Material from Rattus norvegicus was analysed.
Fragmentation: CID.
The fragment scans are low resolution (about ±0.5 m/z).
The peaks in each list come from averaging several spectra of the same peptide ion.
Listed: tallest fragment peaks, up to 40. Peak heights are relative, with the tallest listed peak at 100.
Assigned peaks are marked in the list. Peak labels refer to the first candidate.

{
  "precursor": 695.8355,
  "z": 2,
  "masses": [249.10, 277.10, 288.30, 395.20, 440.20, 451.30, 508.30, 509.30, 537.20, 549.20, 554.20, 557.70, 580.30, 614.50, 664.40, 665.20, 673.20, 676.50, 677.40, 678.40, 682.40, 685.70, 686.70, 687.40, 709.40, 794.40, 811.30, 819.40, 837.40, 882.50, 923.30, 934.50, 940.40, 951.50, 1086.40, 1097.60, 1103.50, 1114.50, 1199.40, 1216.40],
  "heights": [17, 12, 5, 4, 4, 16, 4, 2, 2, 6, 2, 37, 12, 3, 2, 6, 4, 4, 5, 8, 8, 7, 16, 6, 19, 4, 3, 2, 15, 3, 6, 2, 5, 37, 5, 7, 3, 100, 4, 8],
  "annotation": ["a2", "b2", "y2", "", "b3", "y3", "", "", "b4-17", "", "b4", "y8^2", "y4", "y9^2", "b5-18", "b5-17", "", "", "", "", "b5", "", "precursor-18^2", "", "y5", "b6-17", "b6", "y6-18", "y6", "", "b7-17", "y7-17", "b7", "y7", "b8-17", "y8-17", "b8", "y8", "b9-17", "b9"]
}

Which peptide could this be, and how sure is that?
YIYNQEEYLR (99%)

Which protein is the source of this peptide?
Rano class II histocompatibility antigen, B-1 beta chain (RT1-Bb, P29826), residues 57 to 66.